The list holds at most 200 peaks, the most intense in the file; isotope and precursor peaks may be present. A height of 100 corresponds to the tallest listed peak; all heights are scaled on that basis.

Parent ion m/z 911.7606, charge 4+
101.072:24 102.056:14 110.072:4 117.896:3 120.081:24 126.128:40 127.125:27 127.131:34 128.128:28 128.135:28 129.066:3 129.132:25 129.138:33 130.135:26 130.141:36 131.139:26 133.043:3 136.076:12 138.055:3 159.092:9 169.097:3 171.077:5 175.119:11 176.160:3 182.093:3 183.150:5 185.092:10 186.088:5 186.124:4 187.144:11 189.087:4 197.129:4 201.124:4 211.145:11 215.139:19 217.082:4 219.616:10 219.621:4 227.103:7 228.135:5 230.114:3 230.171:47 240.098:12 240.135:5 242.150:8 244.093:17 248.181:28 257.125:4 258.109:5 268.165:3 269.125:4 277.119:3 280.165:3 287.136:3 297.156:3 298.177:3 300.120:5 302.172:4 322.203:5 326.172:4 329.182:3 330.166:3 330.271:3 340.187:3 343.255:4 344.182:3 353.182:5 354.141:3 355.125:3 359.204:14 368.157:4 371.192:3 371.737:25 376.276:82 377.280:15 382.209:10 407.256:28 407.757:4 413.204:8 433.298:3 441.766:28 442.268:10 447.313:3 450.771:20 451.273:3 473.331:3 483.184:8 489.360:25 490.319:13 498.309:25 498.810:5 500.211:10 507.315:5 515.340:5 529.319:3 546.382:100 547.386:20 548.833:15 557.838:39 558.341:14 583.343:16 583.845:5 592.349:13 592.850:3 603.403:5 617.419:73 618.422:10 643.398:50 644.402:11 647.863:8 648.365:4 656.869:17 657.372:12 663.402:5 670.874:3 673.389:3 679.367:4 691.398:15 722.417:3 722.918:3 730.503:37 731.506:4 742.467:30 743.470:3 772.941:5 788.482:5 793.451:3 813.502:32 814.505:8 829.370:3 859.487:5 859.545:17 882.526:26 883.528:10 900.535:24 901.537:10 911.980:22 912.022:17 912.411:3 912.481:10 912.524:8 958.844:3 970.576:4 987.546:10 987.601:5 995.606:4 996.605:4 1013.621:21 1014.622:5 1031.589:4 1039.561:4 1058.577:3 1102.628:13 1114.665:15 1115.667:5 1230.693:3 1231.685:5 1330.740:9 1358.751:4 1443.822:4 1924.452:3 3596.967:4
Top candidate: [+229.1629]-LTAQVASLTSELTTLNATIQQQDQELAGLK[+229.1629]
ID confidence: high, 99%
Not ruled out: n/a
Mods: a TMT 6/10/11-plex tag on the N-terminus and a TMT 6/10/11-plex tag on K30
Calculated mass: 3643.0086 Da
Error: +1.3 ppm
Matched intensity: 63%
Bond coverage: 20 of 29
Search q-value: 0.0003
Protein: Nuclear mitotic apparatus protein 1 (NUMA1, Q14980)
Organism: Homo sapiens
Annotation:
mz,ion
101.072,Imm-Q
102.056,Imm-E
126.128,reporter
127.125,reporter
127.131,reporter
128.128,reporter
128.135,reporter
129.066,internal-AG
129.132,reporter
129.138,reporter
130.135,reporter
130.141,reporter
131.139,reporter
171.077,internal-TS-H2O
186.088,internal-NA
187.144,internal-LT-CO
189.087,internal-TS
197.129,internal-LT-H2O
201.124,internal-SL
215.139,internal-LT
217.082,internal-SE
228.135,internal-QV
230.114,internal-QE-CO
230.171,cleaved tag
240.098,internal-QE-H2O
242.150,internal-IQ
244.093,internal-QD
257.125,internal-QQ
258.109,internal-QE
269.125,internal-NAT-H2O
287.136,internal-NAT
302.172,internal-SLT
326.172,internal-ELT-H2O
329.182,internal-TLN
330.166,internal-SEL
343.255,b1
344.182,internal-ELT
353.182,internal-QEL-H2O
371.192,internal-QEL
376.276,y1
377.280,y1 iso1
489.360,y2
500.211,internal-QQQD
515.340,b3
546.382,y3
547.386,y3 iso1
617.419,y4
618.422,y4 iso1
643.398,b4
644.402,b4 iso1
670.874,y10-H2O²⁺
730.503,y5
731.506,y5 iso1
742.467,b5
743.470,b5 iso1
813.502,b6
814.505,b6 iso1
859.545,y6
882.526,b7-H2O
883.528,b7-H2O iso1
900.535,b7
901.537,b7 iso1
970.576,y7-NH3
987.601,y7
995.606,b8-H2O
996.605,b8-H2O iso1
1013.621,b8
1014.622,b8 iso1
1102.628,y8
1114.665,b9
1115.667,b9 iso1
1230.693,y9
1231.685,y9 iso1
1330.740,b11
1358.751,y10
1443.822,b12
Another precursor seems to contribute: [+229.1629]-FQSVPAQPGQTSPLLQYFGILLDQGQLNK[+229.1629], 4+, precursor 912.26. Ions: y2 490.319, y3 603.403, b4 691.398, y5 788.482, b6 859.487, b7 987.546

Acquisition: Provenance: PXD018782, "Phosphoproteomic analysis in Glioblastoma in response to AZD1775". Origin (species): Homo sapiens. Enzyme used for proteolysis: trypsin. Precursors were fragmented using HCD.